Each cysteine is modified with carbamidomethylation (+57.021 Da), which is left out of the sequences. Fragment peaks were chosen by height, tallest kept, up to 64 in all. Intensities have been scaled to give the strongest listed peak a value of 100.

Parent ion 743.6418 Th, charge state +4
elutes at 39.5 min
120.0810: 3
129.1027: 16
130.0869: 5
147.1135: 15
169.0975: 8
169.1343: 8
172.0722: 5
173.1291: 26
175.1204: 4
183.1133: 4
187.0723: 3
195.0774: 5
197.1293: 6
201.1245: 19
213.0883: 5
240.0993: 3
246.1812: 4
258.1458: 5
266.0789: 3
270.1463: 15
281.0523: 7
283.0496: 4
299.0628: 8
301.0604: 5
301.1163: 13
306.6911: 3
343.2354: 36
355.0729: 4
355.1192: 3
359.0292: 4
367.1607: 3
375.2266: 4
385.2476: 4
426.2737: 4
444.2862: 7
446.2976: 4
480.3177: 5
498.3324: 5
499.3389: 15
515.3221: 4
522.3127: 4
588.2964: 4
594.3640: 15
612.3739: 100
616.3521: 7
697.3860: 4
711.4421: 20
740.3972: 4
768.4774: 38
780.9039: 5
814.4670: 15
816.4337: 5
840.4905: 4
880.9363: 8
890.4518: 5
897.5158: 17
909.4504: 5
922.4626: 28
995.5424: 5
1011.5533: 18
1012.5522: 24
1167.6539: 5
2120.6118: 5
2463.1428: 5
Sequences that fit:
1. SNQKERRSLMSVSGAETVNGEVPATPVK, 90%
Chemical formula: C123H211N39O44S
Mass error: +6.3 ppm
Explained intensity: 66%
Source protein: RELT-like protein 1 (RELL1, Q8IUW5)
Species: Homo sapiens
Residues the ladder does not order: S1-G14, T17-V18
Ion assignments: 129.1027: y1-18 | 130.0869: y1-17 | 147.1135: y1 | 169.0975: int PA | 169.1343: int VP-28 | 172.0722: int NG | 173.1291: int SL-28 | 183.1133: int SL-18 | 187.0723: int GE | 197.1293: int VP | 201.1245: int SL | 246.1812: y2 | 258.1458: int KE | 270.1463: int PAT | 301.1163: int NGE | 306.6911: y6^2 | 343.2354: y3 | 426.2737: y4-18 | 444.2862: y4 | 515.3221: y5 | 594.3640: y6-18 | 612.3739: y6 | 711.4421: y7 | 780.9039: b14^2 | 816.4337: b15^2 | 840.4905: y8 | 880.9363: b16^2 | 897.5158: y9 | 909.4504: b26^3 | 922.4626: b17-18^2 | 1011.5533: y10

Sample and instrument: Source organism: Homo sapiens. The proteins underwent trypsin digestion. Fragmentation mode: HCD.